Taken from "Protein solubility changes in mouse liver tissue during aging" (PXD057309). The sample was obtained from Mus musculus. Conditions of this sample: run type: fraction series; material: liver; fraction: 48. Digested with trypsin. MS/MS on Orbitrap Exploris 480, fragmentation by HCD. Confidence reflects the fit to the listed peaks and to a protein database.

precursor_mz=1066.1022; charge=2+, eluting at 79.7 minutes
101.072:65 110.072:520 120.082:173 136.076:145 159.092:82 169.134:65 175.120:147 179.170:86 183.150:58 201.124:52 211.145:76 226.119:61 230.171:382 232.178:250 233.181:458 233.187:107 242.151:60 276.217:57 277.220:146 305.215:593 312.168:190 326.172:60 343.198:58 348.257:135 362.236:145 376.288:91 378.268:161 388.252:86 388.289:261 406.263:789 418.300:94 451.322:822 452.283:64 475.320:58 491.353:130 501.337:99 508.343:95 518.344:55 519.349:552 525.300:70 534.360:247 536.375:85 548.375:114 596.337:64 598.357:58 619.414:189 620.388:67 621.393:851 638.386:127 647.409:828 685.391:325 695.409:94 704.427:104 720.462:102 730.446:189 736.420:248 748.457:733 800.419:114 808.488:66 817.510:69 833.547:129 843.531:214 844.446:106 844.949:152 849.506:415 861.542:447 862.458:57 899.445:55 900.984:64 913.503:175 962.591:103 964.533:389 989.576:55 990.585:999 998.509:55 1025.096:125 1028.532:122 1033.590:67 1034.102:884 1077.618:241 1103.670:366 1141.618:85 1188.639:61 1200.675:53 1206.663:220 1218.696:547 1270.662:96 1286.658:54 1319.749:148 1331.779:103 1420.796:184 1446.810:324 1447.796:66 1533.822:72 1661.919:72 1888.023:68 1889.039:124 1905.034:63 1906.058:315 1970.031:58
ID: [TMTpro]-TLQTLEIDLDSM[Oxidation]K[TMTpro]
Estimated probability: 0.99
PTMs: a TMTpro tag on the N-terminus, oxidation on M12 and a TMTpro tag on K13 | Monoisotopic mass: 2130.1739 Da | Mass error: +7.5 ppm | Intensity explained: 66% | Backbone bonds with an ion: 12 of 12 | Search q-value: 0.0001 | Source protein: Keratin, type I cytoskeletal 18 (Krt18, P05784) | Position in protein: 295-307 | Taxon: Mus musculus | Order not shown by the fragments: none
Explained peaks: 101.07 -> imm Q | 242.15 -> internal LQ | 305.22 -> intact tag | 343.20 -> internal LQT | 378.27 -> a(1) | 406.26 -> b(1) | 451.32 -> y(1) | 491.35 -> a(2) | 501.34 -> b(2)-H2O | 519.35 -> b(2) | 534.36 -> y(2)-CH4SO | 598.36 -> y(2) | 619.41 -> a(3) | 621.39 -> y(3)-CH4SO | 647.41 -> b(3) | 685.39 -> y(3) | 720.46 -> a(4) | 730.45 -> b(4)-H2O | 736.42 -> y(4)-CH4SO | 748.46 -> b(4) | 800.42 -> y(4) | 833.55 -> a(5) | 843.53 -> b(5)-H2O | 849.51 -> y(5)-CH4SO | 861.54 -> b(5) | 913.50 -> y(5) | 962.59 -> a(6) | 964.53 -> y(6)-CH4SO | 990.59 -> b(6) | 1028.53 -> y(6) | 1034.10 -> parent-CH4SO++ | 1077.62 -> y(7)-CH4SO | 1103.67 -> b(7) | 1141.62 -> y(7) | 1206.66 -> y(8)-CH4SO | 1218.70 -> b(8) | 1270.66 -> y(8) | 1319.75 -> y(9)-CH4SO | 1331.78 -> b(9) | 1420.80 -> y(10)-CH4SO | 1446.81 -> b(10)